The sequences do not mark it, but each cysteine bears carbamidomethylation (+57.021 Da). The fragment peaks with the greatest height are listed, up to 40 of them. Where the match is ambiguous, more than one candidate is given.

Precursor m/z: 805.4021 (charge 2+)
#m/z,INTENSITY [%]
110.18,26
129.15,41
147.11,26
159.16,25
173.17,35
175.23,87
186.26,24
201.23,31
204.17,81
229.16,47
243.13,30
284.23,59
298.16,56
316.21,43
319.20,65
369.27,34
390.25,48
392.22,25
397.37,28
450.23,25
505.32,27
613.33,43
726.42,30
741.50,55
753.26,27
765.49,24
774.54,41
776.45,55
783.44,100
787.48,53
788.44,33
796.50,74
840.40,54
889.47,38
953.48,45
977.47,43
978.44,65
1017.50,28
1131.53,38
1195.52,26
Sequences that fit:
- IDSVNQLNLYM[+15.9949]QR 99%
Modified residues: oxidation on M11
Monoisotopic mass: 1608.7930 Da
Cleavages seen: 9 of 12
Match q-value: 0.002
Protein: Uncharacterized protein (SPN3US_0047, G5DEE0)
Neutral mass: 1608.790 Da
Identified fragments:
* 175.23 = y1+
* 450.23 = y3+
* 613.33 = y4+
* 726.42 = y5+
* 840.40 = y6+
* 953.48 = y7+
* 1195.52 = y9+
* 229.16 = b2+
* 316.21 = b3+
* 298.16 = b3-H2O+
* 397.37 = b4-H2O+
* 201.23 = a2+
* 796.50 = parent-H2O++

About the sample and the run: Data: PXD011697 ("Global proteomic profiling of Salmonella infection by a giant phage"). The sample was obtained from Salmonella phage SPN3US. Recorded for this sample: material: cells; medium: M9CA medium with glucose. Proteolysis: trypsin. Instrument: Orbitrap Fusion Lumos. Fragment m/z values are accurate only to about 0.5.